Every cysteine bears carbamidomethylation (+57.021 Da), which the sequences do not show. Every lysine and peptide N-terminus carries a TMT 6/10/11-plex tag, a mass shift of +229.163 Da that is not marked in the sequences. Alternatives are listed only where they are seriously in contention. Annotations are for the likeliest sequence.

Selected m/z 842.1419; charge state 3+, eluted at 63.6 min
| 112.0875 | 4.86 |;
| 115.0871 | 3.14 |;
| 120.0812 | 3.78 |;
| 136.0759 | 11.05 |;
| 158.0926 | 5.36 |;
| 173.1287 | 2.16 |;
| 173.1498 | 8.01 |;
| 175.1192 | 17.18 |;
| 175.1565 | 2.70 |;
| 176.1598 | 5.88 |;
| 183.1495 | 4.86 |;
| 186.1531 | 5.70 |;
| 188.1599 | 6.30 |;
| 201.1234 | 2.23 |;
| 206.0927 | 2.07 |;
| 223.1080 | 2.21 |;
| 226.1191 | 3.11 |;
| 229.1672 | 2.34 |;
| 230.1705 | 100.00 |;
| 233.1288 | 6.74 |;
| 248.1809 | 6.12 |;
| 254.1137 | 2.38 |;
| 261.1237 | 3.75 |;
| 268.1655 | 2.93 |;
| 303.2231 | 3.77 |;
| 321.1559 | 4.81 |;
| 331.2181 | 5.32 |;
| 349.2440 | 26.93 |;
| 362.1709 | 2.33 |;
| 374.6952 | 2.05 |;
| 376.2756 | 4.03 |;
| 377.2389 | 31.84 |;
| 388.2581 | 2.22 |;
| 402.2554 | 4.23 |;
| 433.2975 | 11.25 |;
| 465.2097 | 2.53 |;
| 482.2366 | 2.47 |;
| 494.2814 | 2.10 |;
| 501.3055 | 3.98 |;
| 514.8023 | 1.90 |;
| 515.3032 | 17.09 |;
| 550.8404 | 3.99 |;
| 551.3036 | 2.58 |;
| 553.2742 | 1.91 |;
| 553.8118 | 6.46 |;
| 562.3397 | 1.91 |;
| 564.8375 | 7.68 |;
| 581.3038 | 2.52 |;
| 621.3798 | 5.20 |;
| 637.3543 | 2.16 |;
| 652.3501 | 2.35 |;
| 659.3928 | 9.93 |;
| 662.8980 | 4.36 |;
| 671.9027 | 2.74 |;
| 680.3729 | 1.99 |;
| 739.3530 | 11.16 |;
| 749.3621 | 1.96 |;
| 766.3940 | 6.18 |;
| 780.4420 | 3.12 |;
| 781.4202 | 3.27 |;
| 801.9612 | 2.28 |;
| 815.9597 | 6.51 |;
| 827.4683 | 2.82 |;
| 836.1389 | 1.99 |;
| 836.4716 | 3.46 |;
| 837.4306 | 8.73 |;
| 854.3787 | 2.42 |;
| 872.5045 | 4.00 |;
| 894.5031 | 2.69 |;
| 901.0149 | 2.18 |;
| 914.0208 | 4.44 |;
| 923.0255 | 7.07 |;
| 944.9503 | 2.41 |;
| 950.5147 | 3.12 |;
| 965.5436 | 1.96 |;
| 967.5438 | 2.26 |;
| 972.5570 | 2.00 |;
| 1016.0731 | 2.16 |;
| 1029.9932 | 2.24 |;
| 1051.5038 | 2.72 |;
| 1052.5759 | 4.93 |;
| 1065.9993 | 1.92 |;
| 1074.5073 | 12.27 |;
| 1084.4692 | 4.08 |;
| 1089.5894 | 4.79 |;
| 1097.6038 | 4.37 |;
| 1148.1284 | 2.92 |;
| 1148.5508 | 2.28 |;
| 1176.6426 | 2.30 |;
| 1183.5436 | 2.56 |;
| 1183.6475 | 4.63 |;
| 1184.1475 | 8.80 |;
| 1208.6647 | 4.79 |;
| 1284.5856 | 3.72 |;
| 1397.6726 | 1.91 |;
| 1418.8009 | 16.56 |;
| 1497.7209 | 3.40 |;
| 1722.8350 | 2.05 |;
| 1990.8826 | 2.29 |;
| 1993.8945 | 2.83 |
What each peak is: {"112.09": "imm(R-NH3)", "136.08": "imm(Y)", "158.09": "y1-NH3", "175.12": "y1", "230.17": "whole tag", "268.17": "internal-PIG", "303.22": "a1", "321.16": "y2-NH3", "331.22": "b1", "465.21": "y4-NH3", "482.24": "y4", "494.28": "b2", "551.30": "b3", "553.81": "b8++", "581.30": "y5", "652.35": "b4", "680.37": "y6", "749.36": "b5-NH3", "766.39": "b5", "780.44": "b13++", "781.42": "y7", "815.96": "b14++", "836.14": "p-H2O+++", "836.47": "p-NH3+++", "837.43": "b6", "872.50": "b15++", "894.50": "y8", "914.02": "b16-H2O++", "923.03": "b16++", "950.51": "b7", "965.54": "y9", "972.56": "b17++", "1016.07": "y20++", "1052.58": "y10", "1089.59": "b8-NH3", "1097.60": "y21++", "1208.66": "y12", "1418.80": "y14"}
Best hit: TYGTNAIRPIGVSAITVVGSYR, very high
Molecular formula: C110[13C]4H187N30[15N]O33
Calculated mass: 2523.4012 Da
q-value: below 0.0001
Protein: Uncharacterized protein (Synpcc7942_1434, Q31NA5)
Residues: 116-137
Measured neutral mass: 2523.404 Da
Order not shown by the fragments: P9-I10, G11-V12, G19-Y21
Another precursor seems to contribute: SKEPEVLTVTEDWGAYSR, charge 3, m/z 842.45; its peaks: y5 553.27, y6 739.35, y7 854.38, y9 1084.47, y10 1183.54, y11 1284.59, y12 1397.67, y15 1722.84

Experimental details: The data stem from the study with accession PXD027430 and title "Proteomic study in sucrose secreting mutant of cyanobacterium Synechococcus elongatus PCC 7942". Sample from Synechococcus elongatus PCC 7942 = FACHB-805. Protein cleavage by trypsin. The instrument in this experiment was Q Exactive HF.